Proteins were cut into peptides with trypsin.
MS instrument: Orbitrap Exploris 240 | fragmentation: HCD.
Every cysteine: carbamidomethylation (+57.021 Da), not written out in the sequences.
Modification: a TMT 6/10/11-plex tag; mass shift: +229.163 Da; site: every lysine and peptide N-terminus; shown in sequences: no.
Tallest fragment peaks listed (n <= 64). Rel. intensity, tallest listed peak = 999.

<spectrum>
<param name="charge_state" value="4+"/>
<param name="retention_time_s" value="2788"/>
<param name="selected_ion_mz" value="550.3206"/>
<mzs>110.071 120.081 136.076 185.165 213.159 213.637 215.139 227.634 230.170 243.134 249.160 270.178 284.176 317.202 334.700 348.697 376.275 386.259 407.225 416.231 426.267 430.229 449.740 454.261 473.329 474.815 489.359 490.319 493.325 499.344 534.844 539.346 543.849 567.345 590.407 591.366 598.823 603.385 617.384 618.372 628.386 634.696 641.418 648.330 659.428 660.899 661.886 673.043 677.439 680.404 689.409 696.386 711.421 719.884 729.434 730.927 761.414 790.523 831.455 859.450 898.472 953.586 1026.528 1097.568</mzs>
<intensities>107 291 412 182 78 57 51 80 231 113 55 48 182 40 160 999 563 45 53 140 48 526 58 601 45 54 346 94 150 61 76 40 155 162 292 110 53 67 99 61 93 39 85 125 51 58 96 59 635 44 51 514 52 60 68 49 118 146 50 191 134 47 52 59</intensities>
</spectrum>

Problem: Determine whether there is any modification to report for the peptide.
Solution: No, nothing to report.

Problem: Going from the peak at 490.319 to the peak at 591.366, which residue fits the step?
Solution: The match is threonine (T): gap 101.047, residue mass 101.048.

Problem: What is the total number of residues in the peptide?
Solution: Number of residues: 14.

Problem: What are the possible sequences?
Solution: KGVLETFSGTETNK
Chance of being right: 0.99

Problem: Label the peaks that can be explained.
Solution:
- y1, 376.275
- y2, 490.319
- y3, 591.366
- b5^2, 493.325
- b6^2, 543.849
- b7^2, 617.384
- b8^2, 660.899
- b9^2, 689.409
- b6-18^2, 534.844
- b9-18^2, 680.404
- b10-18^2, 730.927
- immonium F, 120.081
- cleaved tag, 230.170
Looks chimeric with: SHLEYLSTLK/3 at m/z 550.33, with b2 454.261, y2 489.359, b3 567.345, y3 590.407, y4 677.439, b4 696.386, y5 790.523, b5 859.450, y6 953.586